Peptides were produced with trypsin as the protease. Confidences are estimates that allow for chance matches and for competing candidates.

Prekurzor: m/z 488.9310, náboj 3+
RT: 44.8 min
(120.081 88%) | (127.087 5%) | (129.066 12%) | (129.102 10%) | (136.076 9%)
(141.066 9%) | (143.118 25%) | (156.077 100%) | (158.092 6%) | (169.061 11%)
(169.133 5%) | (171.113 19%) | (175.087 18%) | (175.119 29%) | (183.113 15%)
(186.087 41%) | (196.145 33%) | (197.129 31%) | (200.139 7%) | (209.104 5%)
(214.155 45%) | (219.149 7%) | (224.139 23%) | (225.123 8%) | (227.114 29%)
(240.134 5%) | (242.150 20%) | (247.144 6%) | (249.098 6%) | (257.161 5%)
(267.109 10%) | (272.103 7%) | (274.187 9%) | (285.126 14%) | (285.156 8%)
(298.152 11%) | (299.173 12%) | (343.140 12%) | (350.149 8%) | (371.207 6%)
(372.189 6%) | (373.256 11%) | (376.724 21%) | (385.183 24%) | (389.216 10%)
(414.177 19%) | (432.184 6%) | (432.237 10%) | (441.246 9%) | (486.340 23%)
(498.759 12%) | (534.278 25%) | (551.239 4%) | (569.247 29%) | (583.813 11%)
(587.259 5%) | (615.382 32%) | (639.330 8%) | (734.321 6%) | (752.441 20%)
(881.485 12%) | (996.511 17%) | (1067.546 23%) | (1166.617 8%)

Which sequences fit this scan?
LGQVADEHELVVR [near certain, 99%]

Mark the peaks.
175.119	y1 +R
274.187	y2 +V
373.256	y3 +V
486.340	y4 +L
615.382	y5 +E
752.441	y6 +H
376.724	y6^2
881.485	y7 +E
441.246	y7^2
996.511	y8 +D
498.759	y8^2
1067.546	y9 +A
534.278	y9^2
1166.617	y10 +V
583.813	y10^2
171.113	b2 +LG
299.173	b3 +Q
158.092	y1-NH3
257.161	y2-NH3
432.237	y7-H2O^2
639.330	y11-NH3^2
143.118	a2
285.156	int GQV

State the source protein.
Branched-chain-amino-acid aminotransferase-like protein 2 (PTSG_01694, F2TYP0, Salpingoeca rosetta), residues 378 to 390.

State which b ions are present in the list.
b2 and b3.

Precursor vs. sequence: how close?
The computed m/z is 488.9317; the error is therefore -1.4 ppm.

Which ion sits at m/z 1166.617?
That's y10 at m/z 1166.617, in other words the last 10 residues (VADEHELVVR), charge 1+.